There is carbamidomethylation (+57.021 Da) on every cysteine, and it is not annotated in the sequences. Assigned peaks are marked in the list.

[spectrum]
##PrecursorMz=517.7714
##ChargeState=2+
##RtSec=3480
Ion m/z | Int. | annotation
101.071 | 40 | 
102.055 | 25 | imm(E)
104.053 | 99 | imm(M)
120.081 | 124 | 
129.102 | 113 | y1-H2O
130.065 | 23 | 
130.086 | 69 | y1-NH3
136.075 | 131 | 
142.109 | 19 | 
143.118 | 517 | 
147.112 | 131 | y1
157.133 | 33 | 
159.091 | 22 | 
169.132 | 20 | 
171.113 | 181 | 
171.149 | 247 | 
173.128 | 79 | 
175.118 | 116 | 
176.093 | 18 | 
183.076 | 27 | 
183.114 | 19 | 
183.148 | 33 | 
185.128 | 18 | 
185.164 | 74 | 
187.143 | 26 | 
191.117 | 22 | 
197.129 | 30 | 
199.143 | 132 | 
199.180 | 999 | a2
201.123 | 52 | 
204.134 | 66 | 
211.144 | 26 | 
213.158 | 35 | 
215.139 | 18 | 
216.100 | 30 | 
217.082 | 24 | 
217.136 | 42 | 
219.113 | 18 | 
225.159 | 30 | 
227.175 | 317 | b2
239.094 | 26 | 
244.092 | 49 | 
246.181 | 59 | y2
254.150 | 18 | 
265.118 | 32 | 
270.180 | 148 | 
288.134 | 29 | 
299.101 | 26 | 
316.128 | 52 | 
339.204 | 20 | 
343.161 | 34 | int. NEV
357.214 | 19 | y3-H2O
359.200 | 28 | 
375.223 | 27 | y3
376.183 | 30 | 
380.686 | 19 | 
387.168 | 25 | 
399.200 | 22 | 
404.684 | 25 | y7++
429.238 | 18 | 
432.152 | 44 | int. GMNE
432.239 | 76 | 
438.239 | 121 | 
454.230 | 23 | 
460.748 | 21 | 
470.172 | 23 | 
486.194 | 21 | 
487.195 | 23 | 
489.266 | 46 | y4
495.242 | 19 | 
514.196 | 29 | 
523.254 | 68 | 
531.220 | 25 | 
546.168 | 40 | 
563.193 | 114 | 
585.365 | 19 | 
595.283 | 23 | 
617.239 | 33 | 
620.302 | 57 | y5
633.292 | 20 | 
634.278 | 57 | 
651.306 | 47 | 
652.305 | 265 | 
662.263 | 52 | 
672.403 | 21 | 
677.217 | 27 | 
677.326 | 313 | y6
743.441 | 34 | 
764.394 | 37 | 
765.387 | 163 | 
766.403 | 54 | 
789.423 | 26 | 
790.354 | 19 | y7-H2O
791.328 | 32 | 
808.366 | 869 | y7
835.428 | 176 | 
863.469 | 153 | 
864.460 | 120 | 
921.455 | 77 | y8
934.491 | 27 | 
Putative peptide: LIMGMNEVK (99%)
Chemical formula: C44H79N11O13S2
Theoretical neutral mass: 1033.5300 Da
Explained intensity: 41%
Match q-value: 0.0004
Taxon: Marchantia polymorpha
Precursor neutral mass: 1033.528 Da
Probable second peptide in the scan: VVALQFGDGK, 2+, precursor 517.29. Ions: 199.143 -> b2 | 204.134 -> y2 | 270.180 -> b3 | 376.183 -> y4 | 651.306 -> y6 | 764.394 -> y7 | 835.428 -> y8 | 934.491 -> y9

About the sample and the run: The sample originates from Marchantia polymorpha. Sample details: run type: fraction series; material: thallus with rhizoids; pooled conditions: Tak-1, Tak-2, Mpfer-1, Mpmri-1; extract: strong cation exchange fractionation; fraction: SCX fraction 5. Digestion of the proteins employed trypsin. Mass spectrometer Q Exactive Plus, fragmentation HCD.